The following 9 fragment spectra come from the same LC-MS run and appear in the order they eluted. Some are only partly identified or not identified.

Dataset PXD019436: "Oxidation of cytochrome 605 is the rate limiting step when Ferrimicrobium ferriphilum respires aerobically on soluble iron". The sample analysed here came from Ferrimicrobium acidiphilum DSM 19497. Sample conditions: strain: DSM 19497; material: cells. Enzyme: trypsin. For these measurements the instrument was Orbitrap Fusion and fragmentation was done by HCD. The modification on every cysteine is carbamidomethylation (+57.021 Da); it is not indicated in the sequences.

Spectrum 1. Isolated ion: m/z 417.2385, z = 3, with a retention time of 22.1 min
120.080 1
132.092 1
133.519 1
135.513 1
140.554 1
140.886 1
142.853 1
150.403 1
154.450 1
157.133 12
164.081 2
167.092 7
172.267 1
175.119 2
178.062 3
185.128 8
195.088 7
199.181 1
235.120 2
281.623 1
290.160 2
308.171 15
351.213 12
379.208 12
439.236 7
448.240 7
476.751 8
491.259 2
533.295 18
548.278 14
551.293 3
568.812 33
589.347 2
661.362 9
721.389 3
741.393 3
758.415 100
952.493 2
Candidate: IALGHPLGASGTR
Estimated confidence: 0.99
Molecular formula: C54H92N18O16
Backbone bonds with an ion: 9 of 12
Species: Ferrimicrobium acidiphilum
Precursor neutral mass: 1248.694 Da
Peptide ends: one end was not made by the enzyme
Marked peaks: 157.13 (a_2), 167.09 (int. GH-CO), 175.12 (y_1), 185.13 (b_2), 195.09 (int. GH), 235.12 (int. HP), 308.17 (int. LGH), 379.21 (int. ALGH), 439.24 (y_9-H2O++), 448.24 (y_9++), 476.75 (y_10++), 491.26 (y_5), 533.30 (y_11++), 548.28 (y_6), 568.81 (y_12++), 589.35 (b_6), 661.36 (y_7), 741.39 (y_8-NH3), 758.42 (y_8), 952.49 (y_10)

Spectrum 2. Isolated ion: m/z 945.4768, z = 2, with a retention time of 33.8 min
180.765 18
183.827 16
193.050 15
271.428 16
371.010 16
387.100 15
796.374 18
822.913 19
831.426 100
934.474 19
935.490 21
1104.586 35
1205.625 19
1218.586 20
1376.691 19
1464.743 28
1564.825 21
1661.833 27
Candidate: VEPTSGNTGIALAMVCAAK
Estimated confidence: 0.90
Molecular formula: C79H136N22O27S2
Backbone bonds with an ion: 5 of 18
Species: Ferrimicrobium acidiphilum
Precursor neutral mass: 1888.939 Da
Peptide ends: one end was not made by the enzyme
Marked peaks: 822.91 (y_17-NH3++), 831.43 (y_17++), 934.47 (y_9), 1104.59 (y_11), 1205.63 (y_12), 1376.69 (y_14), 1661.83 (y_17)

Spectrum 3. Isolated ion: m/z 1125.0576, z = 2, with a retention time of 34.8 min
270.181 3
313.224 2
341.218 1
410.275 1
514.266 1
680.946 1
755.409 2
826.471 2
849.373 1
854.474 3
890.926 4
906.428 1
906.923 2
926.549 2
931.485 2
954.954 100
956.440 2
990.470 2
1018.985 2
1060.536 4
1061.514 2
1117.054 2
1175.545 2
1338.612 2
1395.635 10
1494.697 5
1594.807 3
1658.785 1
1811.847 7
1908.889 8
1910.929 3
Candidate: LVGAPPGYVGYDEGGQ[Deamidated]LTEAVR
Estimated confidence: 0.80
Close rivals: another sequence or form, probability 0.20
Precursor neutral mass: 2248.101 Da
Marked peaks: 270.18 (b_3), 313.22 (a_4), 341.22 (b_4), 514.27 (int. PPGYV), 755.41 (b_8), 849.37 (y_16-NH3++), 854.47 (b_9), 906.43 (y_17++), 906.92 (y_17++ isotope), 931.49 (y_9), 954.95 (y_18++), 990.47 (y_19++), 1018.99 (y_20++), 1060.54 (y_10), 1175.55 (y_11), 1338.61 (y_12), 1395.64 (y_13), 1494.70 (y_14), 1811.85 (y_17), 1908.89 (y_18)

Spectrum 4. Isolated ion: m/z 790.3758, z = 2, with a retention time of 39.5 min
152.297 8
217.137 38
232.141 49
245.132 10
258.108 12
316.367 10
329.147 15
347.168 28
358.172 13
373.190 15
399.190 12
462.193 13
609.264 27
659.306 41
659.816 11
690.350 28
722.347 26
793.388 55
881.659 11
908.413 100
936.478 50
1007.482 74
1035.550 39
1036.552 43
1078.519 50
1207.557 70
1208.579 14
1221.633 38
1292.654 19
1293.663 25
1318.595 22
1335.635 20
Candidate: MLQEAVDALFDN[Deamidated]GR
Estimated confidence: 0.99
Molecular formula: C67H106N18O24S
Backbone bonds with an ion: 11 of 13
Species: Ferrimicrobium acidiphilum
Precursor neutral mass: 1578.737 Da
Marked peaks: 217.14 (a_2), 232.14 (y_2), 245.13 (b_2), 258.11 (int. QE), 329.15 (int. QEA), 347.17 (y_3), 373.19 (b_3), 462.19 (y_4), 609.26 (y_5), 659.31 (y_12-H2O++), 722.35 (y_6), 793.39 (y_7), 908.41 (y_8), 1007.48 (y_9), 1078.52 (y_10), 1207.56 (y_11), 1318.60 (y_12-NH3)

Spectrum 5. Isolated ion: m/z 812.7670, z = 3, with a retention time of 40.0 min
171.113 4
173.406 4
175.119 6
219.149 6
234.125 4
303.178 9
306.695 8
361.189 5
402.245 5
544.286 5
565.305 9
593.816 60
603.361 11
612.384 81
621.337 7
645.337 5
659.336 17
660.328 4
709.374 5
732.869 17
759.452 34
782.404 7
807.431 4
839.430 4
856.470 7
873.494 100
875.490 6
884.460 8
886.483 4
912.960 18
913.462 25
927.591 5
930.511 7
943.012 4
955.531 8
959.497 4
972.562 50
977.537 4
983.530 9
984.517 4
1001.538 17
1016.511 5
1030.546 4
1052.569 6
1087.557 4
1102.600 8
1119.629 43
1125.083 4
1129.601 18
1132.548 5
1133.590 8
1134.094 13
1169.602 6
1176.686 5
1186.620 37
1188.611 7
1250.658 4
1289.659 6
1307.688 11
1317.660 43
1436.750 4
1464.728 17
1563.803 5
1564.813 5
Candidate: VAYLRPETAQGMFVNFPLVQR
Estimated confidence: 0.99
Molecular formula: C112H174N30O29S
Backbone bonds with an ion: 14 of 20
Species: Ferrimicrobium acidiphilum
Precursor neutral mass: 2435.279 Da
Peptide ends: one end was not made by the enzyme
Marked peaks: 171.11 (b_2), 175.12 (y_1), 303.18 (y_2), 306.70 (y_5++), 361.19 (int. FVN), 402.25 (y_3), 565.31 (b_10++), 593.82 (b_11++), 603.36 (b_5), 612.38 (y_5), 659.34 (b_12++), 732.87 (b_13++), 759.45 (y_6), 782.40 (b_14++), 839.43 (b_15++), 856.47 (y_7-NH3), 873.49 (y_7), 912.96 (b_16++), 913.46 (b_16++ isotope), 930.51 (b_8), 955.53 (y_8-NH3), 972.56 (y_8), 983.53 (b_9-H2O), 984.52 (b_9-NH3), 1001.54 (b_9), 1102.60 (y_9-NH3), 1119.63 (y_9), 1125.08 (y_19-NH3++), 1129.60 (b_10), 1133.59 (y_19++), 1134.09 (y_19++ isotope), 1169.60 (b_11-NH3), 1186.62 (b_11), 1289.66 (a_12), 1307.69 (y_11), 1317.66 (b_12), 1464.73 (b_13), 1563.80 (b_14), 1564.81 (b_14 isotope)

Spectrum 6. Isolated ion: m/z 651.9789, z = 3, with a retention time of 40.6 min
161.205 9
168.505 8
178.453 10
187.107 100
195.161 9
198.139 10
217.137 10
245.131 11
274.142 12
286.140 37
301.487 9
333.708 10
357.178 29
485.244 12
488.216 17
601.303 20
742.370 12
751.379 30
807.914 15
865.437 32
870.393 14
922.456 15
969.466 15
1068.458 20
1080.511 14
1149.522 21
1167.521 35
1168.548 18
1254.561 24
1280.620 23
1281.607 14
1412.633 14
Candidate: GDLAMLVDENLIHGSDSPA
Estimated confidence: 0.90
Molecular formula: C82H132N22O31S
Backbone bonds with an ion: 7 of 18
Species: Ferrimicrobium acidiphilum
Precursor neutral mass: 1952.915 Da
Peptide ends: one end was not made by the enzyme
Marked peaks: 187.11 (y_2), 274.14 (y_3), 286.14 (b_3), 357.18 (b_4), 488.22 (b_5), 601.30 (b_6), 1254.56 (y_12)

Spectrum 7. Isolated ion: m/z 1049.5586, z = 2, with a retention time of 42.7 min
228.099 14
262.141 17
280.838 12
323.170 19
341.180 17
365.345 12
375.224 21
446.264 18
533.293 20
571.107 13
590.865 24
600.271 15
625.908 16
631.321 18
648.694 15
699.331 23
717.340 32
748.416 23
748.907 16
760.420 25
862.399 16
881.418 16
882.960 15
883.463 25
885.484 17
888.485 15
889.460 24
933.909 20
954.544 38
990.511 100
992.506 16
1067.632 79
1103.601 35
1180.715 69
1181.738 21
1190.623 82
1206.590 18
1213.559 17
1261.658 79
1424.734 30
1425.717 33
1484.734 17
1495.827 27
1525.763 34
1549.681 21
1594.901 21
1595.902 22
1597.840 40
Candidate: VMQSGKPLLIIAEDVDGEAL
Estimated confidence: 0.90
Molecular formula: C92H156N22O31S
Backbone bonds with an ion: 7 of 19
Species: Ferrimicrobium acidiphilum
Precursor neutral mass: 2097.103 Da
Peptide ends: one end was not made by the enzyme
Marked peaks: 590.87 (b_11++), 631.32 (b_6), 748.42 (b_14++), 954.54 (b_9), 1067.63 (b_10), 1180.72 (b_11), 1495.83 (b_14), 1594.90 (b_15), 1595.90 (y_15)

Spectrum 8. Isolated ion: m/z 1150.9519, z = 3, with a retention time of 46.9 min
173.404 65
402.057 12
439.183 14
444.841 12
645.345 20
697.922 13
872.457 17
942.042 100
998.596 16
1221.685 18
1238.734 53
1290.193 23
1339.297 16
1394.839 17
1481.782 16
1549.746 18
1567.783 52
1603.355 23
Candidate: AVAMASELVHSGDVSLPPFFGVPLPIKDLTDVK via the M+1 peak
Estimated confidence: 0.60
Close rivals: another sequence or form, probability 0.40
Precursor neutral mass: 3449.834 Da (M+1 peak)
Marked peaks: 645.35 (int. PPFFGV), 697.92 (y_13++), 872.46 (b_9), 942.04 (y_17++), 998.60 (y_18++), 1238.73 (y_11), 1394.84 (y_13), 1549.75 (b_16-H2O), 1567.78 (b_16)

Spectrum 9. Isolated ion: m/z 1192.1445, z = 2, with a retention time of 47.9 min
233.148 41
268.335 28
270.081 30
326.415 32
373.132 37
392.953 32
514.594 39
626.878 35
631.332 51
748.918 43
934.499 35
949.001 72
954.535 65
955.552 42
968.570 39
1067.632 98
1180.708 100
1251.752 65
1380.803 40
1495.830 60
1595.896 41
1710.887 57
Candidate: VMQSGKPLLIIAEDVDGEALATL
Estimated confidence: 0.90
Molecular formula: C105H179N25O35S
Backbone bonds with an ion: 8 of 22
Species: Ferrimicrobium acidiphilum
Precursor neutral mass: 2382.274 Da
Peptide ends: one end was not made by the enzyme
Marked peaks: 233.15 (y_2), 631.33 (b_6), 954.54 (b_9), 1067.63 (b_10), 1180.71 (b_11), 1251.75 (b_12), 1380.80 (b_13), 1495.83 (b_14)